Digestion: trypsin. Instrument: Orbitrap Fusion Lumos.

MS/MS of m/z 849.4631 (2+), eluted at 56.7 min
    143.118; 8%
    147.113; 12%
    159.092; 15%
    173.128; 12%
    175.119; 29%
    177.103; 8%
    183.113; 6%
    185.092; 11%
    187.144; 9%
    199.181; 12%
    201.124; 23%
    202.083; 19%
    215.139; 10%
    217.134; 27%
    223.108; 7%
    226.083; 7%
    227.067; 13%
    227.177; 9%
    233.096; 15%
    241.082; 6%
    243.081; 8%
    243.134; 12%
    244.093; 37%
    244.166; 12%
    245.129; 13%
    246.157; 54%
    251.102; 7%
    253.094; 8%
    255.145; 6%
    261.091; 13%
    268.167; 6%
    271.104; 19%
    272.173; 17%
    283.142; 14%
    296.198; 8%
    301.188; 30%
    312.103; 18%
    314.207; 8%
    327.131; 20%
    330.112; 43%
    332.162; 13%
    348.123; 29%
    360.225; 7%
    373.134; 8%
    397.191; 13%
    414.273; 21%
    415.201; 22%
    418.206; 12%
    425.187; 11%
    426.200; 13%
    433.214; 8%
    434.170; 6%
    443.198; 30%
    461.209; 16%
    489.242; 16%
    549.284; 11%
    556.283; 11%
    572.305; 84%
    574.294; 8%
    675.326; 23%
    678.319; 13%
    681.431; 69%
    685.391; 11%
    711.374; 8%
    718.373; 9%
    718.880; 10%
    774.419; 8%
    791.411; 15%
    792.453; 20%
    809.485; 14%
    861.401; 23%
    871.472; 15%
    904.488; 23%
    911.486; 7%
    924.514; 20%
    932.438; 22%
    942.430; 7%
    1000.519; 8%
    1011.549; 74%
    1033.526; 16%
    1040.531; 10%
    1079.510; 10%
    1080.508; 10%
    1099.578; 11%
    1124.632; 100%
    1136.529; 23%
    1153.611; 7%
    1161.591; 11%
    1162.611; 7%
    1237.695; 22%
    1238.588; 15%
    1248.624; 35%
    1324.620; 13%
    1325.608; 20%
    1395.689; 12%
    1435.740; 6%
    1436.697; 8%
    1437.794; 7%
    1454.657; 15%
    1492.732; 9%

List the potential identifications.
#1 EMSLILSDQPGLLGPK | 0.99

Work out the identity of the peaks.
147.11 y1 | 233.10 a2 | 243.08 b2-H2O | 244.17 y2 | 261.09 b2 | 268.17 int. PGL | 283.14 int. QPG | 296.20 int. SLI-H2O | 301.19 y3 | 314.21 int. SLI | 330.11 b3-H2O | 332.16 int. MSL | 348.12 b3 | 414.27 y4 | 433.21 a4 | 443.20 b4-H2O | 461.21 b4 | 556.28 b5-H2O | 574.29 b5 | 681.43 y7 | 809.49 y8 | 924.51 y9 | 1011.55 y10 | 1124.63 y11

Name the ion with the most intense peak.
m/z 1124.632 is y11: the last 11 residues (LSDQPGLLGPK), charge 1+.